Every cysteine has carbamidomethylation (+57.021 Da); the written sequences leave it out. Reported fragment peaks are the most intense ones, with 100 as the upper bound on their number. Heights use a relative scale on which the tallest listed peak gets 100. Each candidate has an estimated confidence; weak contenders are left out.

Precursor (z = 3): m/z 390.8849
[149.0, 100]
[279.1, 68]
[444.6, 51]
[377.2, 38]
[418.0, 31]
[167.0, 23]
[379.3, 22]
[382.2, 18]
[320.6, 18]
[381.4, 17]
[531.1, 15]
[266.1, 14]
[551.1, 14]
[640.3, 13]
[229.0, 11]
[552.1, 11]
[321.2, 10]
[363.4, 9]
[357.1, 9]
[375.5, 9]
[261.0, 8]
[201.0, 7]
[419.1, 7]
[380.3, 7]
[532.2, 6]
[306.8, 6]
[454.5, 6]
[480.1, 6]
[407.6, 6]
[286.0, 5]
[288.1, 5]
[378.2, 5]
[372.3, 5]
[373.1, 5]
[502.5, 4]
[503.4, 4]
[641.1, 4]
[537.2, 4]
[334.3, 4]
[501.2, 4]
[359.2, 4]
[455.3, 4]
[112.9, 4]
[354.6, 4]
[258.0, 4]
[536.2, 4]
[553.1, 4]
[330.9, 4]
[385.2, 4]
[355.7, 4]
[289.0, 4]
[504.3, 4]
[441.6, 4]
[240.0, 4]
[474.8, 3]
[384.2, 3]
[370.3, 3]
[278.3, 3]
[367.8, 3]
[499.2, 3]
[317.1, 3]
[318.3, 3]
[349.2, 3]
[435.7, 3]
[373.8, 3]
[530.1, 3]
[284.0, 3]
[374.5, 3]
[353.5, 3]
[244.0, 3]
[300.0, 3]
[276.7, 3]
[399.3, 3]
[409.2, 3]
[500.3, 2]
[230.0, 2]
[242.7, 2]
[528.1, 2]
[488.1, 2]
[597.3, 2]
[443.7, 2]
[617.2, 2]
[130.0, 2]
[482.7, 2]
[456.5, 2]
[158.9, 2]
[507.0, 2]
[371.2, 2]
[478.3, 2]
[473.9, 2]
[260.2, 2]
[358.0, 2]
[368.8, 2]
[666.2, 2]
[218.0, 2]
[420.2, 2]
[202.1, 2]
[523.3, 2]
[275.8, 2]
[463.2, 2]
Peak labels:
* 418.0 = y(3) +ENR
* 531.1 = y(4) +L
* 266.1 = y(4) 2+
* 258.0 = b(2) +RT
* 357.1 = b(3) +V
* 640.3 = b(5) +PW
* 320.6 = b(5) 2+
* 377.2 = b(6) 2+ +L
* 158.9 = W immonium
* 358.0 = b(3) 13C
* 419.1 = y(3) 13C
* 532.2 = y(4) 13C
* 641.1 = b(5) 13C
Peptide matches:
1. RTVPWLENR, probability 99%
Calculated mass: 1169.6305 Da
Mass error: +2.0 ppm
Matched intensity: 21%
Backbone bonds with an ion: 4 of 8
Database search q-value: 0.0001
Stretches of unproven order: R1-T2, P4-W5, E7-R9

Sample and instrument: The peptides result from digestion with trypsin. The technique used to fragment the peptides was CID. Low-resolution MS/MS; allow 0.5 m/z on fragment masses.